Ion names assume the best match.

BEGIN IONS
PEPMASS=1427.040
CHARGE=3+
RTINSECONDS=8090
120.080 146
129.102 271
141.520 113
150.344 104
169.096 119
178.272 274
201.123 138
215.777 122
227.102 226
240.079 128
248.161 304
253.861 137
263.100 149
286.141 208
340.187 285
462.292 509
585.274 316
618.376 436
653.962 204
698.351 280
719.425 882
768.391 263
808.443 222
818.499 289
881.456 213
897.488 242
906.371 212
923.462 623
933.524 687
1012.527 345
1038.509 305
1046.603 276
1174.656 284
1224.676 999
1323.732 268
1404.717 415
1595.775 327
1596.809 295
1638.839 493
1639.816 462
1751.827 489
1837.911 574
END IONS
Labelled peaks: y2 248.161, y4 462.292, y6 618.376, y7 719.425, y8 818.499, y9 933.524, y10 1046.603, y11 1174.656, y13 1404.717, y15 1638.839, b7 768.391, b8 881.456, b9 1012.527, b11 1224.676, b12 1323.732, y1-H2O 129.102, b15-NH3 1639.816, a2 201.123, internal FD 263.100, internal DAV 286.141, internal PNEIM 585.274, internal PNEIML 698.351, imm. F 120.080
Assignment: DIAKPNEIMLVVDSMTGQDAVNVAESFDDQLDVTGVTLTK - fairly confident
Chemical formula: C183H300N46O67S2
Calculated mass: 4278.0923 Da
Share of listed intensity explained: 63%
Bonds covered: 15 of 39

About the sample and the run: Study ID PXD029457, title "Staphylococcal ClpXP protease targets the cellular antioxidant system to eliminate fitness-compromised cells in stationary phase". Sample from Staphylococcus aureus. Protein digestion was performed with trypsin. The experiment used Orbitrap Fusion Lumos as its mass spectrometer.